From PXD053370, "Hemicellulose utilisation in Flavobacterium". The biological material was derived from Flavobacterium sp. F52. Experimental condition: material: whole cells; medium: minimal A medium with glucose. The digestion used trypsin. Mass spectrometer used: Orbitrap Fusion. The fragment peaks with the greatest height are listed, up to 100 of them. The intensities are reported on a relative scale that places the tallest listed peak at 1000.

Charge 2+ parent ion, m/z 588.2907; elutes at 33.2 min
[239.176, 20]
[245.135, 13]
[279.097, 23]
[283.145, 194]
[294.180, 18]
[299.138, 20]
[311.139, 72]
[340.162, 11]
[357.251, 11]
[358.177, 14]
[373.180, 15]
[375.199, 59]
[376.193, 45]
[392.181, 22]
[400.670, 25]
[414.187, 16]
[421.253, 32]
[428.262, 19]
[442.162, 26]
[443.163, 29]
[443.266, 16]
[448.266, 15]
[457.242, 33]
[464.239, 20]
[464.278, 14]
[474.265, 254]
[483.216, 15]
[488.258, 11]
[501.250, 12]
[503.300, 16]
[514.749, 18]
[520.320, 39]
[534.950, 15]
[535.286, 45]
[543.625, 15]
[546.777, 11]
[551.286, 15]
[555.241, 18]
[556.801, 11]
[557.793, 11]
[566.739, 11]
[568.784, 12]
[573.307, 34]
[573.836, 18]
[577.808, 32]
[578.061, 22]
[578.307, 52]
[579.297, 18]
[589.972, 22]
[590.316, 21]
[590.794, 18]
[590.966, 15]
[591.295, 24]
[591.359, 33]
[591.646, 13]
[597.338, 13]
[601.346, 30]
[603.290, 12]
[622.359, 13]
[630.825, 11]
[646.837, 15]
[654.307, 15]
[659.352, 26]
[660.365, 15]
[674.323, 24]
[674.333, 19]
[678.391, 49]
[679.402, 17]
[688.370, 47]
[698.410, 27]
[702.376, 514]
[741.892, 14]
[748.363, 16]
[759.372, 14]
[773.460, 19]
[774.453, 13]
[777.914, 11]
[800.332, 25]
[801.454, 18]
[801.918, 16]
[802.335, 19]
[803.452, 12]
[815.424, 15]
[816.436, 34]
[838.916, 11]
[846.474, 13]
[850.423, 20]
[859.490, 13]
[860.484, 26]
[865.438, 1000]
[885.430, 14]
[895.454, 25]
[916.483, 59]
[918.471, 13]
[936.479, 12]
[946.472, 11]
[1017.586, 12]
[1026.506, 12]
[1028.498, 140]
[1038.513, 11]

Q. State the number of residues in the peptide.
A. The peptide has 9 residues.

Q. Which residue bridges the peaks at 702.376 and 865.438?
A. gap=163.062; residue=tyrosine (Y); residue mass=163.063

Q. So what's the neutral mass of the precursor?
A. Neutral mass: 1174.567 Da; formula: (m/z − 1.00728) × 2.

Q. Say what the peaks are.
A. y3 at 375.199, y4 at 474.265, y5^2 at 294.180, y6 at 702.376, y7 at 865.438, y8 at 1028.498, y8^2 at 514.749, b2 at 311.139, y3-NH3 at 358.177, y4-NH3 at 457.242, a2 at 283.145, int YD at 279.097, int YDI at 392.181, int YYD at 442.162, int YYDI at 555.241

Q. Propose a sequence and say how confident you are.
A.
- FYYDIVAER (almost certain, 99%)

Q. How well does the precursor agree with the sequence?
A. m/z calculated: 588.2902. Resulting error: +0.8 ppm.

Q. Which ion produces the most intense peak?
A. m/z 865.438 = y7; the last 7 residues (YDIVAER), charge 1+.